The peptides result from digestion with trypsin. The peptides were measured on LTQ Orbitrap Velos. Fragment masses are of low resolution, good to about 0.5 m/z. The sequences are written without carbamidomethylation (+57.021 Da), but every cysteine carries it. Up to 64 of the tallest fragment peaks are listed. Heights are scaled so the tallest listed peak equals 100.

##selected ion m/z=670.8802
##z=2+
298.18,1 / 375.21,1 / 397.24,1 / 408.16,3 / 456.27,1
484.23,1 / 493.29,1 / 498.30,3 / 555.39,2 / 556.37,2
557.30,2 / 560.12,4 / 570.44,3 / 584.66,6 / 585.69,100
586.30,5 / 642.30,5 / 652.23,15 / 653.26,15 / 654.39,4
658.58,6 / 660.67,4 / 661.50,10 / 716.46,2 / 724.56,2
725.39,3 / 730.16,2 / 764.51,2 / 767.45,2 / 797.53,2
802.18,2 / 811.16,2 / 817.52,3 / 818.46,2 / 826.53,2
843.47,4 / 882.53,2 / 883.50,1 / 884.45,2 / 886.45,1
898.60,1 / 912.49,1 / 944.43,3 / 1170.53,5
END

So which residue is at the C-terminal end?
Lysine, symbol K.

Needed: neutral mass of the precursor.
1339.746 Da, the result of (m/z minus 1.00728) times 2.

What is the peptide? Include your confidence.
GIPEFWLTVFK(+4) [99%]

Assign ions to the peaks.
y2	298.18
y4	498.30
y6	797.53
y9	1170.53
y9++	585.69
y10++	642.30
b7	843.47
parent-H2O++	661.50

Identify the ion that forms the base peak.
The peak at m/z 585.69 is y9++: the last 9 residues (PEFWLTVFK), charge 2+.

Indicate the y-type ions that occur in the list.
y2, y4, y6, y9 and y10.

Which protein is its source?
Nucleosome assembly protein 1-like 1 (NAP1L1, P55209), residues 166 to 176.

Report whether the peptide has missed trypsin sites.
No site was missed.